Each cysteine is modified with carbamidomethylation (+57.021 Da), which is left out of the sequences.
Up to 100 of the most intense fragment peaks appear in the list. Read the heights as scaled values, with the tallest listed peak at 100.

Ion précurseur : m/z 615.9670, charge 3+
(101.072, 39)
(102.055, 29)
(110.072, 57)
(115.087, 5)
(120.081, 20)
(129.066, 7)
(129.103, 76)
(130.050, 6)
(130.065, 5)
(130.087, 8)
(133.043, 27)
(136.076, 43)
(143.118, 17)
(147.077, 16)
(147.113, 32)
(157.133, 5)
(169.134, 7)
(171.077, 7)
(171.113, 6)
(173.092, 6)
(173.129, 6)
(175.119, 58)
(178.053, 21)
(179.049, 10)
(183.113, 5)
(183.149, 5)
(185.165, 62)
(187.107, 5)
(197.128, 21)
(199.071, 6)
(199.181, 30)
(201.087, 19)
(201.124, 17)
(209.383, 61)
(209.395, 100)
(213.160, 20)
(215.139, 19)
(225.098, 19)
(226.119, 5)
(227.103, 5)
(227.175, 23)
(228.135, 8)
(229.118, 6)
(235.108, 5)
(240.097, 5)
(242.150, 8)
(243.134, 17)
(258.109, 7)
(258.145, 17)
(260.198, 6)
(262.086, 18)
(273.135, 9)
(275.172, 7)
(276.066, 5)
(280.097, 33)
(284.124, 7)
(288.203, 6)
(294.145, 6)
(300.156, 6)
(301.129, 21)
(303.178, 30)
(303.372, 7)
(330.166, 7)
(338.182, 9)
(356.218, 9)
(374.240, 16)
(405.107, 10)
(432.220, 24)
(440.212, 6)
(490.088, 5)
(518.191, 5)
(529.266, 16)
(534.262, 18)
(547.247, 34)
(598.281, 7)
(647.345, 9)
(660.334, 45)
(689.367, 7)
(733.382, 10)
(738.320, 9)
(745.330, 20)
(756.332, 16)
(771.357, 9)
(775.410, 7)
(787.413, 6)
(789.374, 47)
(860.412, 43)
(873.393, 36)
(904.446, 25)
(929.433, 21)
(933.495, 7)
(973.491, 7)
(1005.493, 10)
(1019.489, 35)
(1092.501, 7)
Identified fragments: 101.07 imm Q; 102.06 imm E; 175.12 y1; 303.18 y2; 432.22 y3; 529.27 b5; 547.25 y4; 598.28 b6-H2O; 660.33 y5; 745.33 b7; 771.36 y6-H2O; 789.37 y6; 860.41 y7; 873.39 b8; 973.49 y8
Suggested sequence: KVGEDSEQLAELDEQR
ID confidence: confident, 99%
Mods: none
Chemical formula: C75H124N22O32
Monoisotopic mass: 1844.8752 Da
Share of listed intensity explained: 26%
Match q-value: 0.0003
Observed mass: 1844.879 Da
Stretches of unproven order: K1-D5, S6-E7

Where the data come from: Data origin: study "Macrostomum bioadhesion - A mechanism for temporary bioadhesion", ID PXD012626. The sample comes from Macrostomum lignano. Experimental condition: strain: DV1; material: tail tissue; extract: deglycosylated. Digestion enzyme: trypsin. Measured on Q Exactive (HCD).